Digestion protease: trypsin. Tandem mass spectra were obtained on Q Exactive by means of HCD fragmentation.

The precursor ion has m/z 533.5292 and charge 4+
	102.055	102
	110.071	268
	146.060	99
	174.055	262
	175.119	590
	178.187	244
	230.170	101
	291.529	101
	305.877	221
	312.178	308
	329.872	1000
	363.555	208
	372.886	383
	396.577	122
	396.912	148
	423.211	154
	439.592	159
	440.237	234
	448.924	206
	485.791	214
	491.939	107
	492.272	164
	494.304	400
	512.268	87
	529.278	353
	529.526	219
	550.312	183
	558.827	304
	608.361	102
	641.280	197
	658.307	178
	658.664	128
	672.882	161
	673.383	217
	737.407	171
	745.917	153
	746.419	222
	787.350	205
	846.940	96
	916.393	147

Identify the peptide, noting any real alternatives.
* [+229.1629]-RK[+229.1629]EDEVEEW[+31.9898]QHR [90%]

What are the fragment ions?
102.055 is imm(E), 110.071 is imm(H), 175.119 is y1, 230.170 is whole tag, 291.529 is b3^3, 312.178 is y2, 329.872 is b4^3, 372.886 is b5^3, 423.211 is y3-NH3, 440.237 is y3, 448.924 is b7^3, 485.791 is b4-NH3^2, 491.939 is b8^3, 492.272 is b8^3 13C, 494.304 is b4^2, 529.278 is precursor-NH3^4, 529.526 is precursor-NH3^4 13C, 550.312 is b5-NH3^2, 558.827 is b5^2, 608.361 is b6^2, 641.280 is y4-NH3, 658.307 is y4, 672.882 is b7^2, 673.383 is b7^2 13C, 737.407 is b8^2, 787.350 is y5, 916.393 is y6

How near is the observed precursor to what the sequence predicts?
Expected m/z 533.5288; deviation +0.8 ppm.

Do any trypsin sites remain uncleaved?
The enzyme failed to cut after R1 and K2, giving a count of 2.

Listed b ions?
b3, b4, b5, b6, b7 and b8.

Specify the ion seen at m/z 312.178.
That peak, m/z 312.178, is y2: the last 2 residues (HR), charge 1+.